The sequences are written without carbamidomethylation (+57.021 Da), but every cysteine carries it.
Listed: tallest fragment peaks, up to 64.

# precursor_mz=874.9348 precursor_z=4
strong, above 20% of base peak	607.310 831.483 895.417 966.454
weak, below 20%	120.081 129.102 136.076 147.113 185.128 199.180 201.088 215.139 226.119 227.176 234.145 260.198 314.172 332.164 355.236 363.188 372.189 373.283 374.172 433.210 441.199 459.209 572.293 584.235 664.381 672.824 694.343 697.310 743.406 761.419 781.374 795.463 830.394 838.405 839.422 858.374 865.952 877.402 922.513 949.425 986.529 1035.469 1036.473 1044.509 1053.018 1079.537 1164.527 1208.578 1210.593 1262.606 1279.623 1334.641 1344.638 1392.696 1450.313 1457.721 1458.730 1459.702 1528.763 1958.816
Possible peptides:
* LLQDKYPQNEDIAM(ox)LTNTLAEIANSSPFESK [almost certain, 99%]
Modifications: oxidation on M14
Molecular formula: C152H242N38O54S
Calculated monoisotopic mass: 3495.7079 Da
Precursor mass error: +0.6 ppm
Intensity explained: 61%
Backbone bonds with an ion: 20 of 30
Stretches of unproven order: D4-Y6, P7-Q8, N9-D11, L15-T18, P27-F28
Annotated peaks: y9 966.454, y5 607.310, y8 895.417, b6 761.419, a2 199.180, y1-H2O 129.102, y6 694.343, y12 1279.623, b2 227.176, y11 1208.578, y7 781.374, F immonium 120.081, y10 1079.537, b11 1344.638, y2 234.145, Y immonium 136.076, b18-NH3++ 1044.509, y1 147.113, b18++ 1053.018, b11++ 672.824, b12 M+1 1458.730, int(LT) 215.139, y8-H2O 877.402, b13 1528.763, int(PQ) 226.119, b8 986.529, y9-NH3 949.425, int(QDK) 372.189, int(LAE) 314.172, b12 1457.721, int(IA) 185.128, int(PQNED) 584.235, int(PQNEDI) 697.310, int(AM(ox)LT) 433.210, y13 1392.696, b6-H2O 743.406, b3 355.236, int(IAM(ox)) 332.164, b14++ 838.405, y3 363.188, int(AE) 201.088, int(PFE) 374.172

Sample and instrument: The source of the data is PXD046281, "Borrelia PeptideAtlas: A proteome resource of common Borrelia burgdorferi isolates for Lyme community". Sample species: Borreliella burgdorferi. Recorded for this sample: run type: fraction series; strain: B31-5A4; extract: total proteome, high pH reversed-phase fractionation; fraction: fraction 8.